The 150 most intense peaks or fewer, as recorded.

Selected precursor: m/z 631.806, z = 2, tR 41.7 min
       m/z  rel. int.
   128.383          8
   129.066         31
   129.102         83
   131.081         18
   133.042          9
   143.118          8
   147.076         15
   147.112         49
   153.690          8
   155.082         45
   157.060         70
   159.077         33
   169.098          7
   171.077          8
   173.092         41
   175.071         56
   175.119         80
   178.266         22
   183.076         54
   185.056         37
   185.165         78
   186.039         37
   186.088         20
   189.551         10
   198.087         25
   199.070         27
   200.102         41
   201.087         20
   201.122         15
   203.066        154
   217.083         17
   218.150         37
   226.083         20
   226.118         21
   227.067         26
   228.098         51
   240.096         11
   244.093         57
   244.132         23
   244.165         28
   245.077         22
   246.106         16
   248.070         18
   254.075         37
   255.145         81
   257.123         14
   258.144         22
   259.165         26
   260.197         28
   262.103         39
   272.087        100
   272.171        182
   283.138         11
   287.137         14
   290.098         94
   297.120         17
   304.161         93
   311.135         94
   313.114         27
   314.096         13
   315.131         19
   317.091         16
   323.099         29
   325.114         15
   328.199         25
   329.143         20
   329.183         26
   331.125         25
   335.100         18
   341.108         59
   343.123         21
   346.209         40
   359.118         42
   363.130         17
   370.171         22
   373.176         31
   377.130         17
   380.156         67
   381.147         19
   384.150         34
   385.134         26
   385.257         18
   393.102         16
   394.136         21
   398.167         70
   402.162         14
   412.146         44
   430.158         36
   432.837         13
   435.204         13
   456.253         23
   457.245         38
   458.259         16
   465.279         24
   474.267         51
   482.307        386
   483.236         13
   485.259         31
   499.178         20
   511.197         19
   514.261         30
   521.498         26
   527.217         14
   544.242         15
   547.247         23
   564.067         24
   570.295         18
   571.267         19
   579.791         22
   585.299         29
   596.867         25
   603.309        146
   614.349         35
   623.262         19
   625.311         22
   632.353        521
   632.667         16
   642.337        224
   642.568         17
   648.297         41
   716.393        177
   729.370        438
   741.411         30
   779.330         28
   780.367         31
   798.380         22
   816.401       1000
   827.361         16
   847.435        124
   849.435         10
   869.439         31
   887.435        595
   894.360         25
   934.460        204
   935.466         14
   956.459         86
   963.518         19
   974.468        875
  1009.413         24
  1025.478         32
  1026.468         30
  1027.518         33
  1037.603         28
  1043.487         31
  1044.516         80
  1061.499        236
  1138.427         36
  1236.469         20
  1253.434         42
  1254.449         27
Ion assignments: 129.102 [y1-H2O], 147.112 [y1], 173.092 [a2], 183.076 [b2-H2O], 201.087 [b2], 201.122 [y2-NH3], 218.150 [y2], 311.135 [b3-H2O], 328.199 [y3-H2O], 329.143 [b3], 329.183 [y3-NH3], 346.209 [y3], 398.167 [b4-H2O], 456.253 [y4-H2O], 457.245 [y4-NH3], 474.267 [y4], 585.299 [y5-H2O], 603.309 [y5], 716.393 [y6], 847.435 [y7], 934.460 [y8], 935.466 [y8 isotope], 1044.516 [y9-H2O]
Proposed peptides:
1. EAQSMLEQQAK (prob. 99%)
PTMs: none
Chemical formula: C51H87N15O20S
Monoisotopic mass: 1261.5973 Da
Intensity explained: 15%
Bonds covered: 9 of 10
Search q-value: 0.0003
From protein: Uncharacterized protein (g.39440, A0A1B6FIY4)
Residues: 37-47
Order not fixed by the main ion series: E1-A2

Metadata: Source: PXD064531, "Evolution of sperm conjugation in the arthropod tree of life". Recorded for this sample: organism: Cuerna striata; material: spermatostyles (pooled from several males); extract: SDS-PAGE gel slice, in-gel tryptic digest; fraction: gel slice 3. The protein sample was treated with trypsin for digestion. These spectra were measured on Orbitrap Fusion Lumos.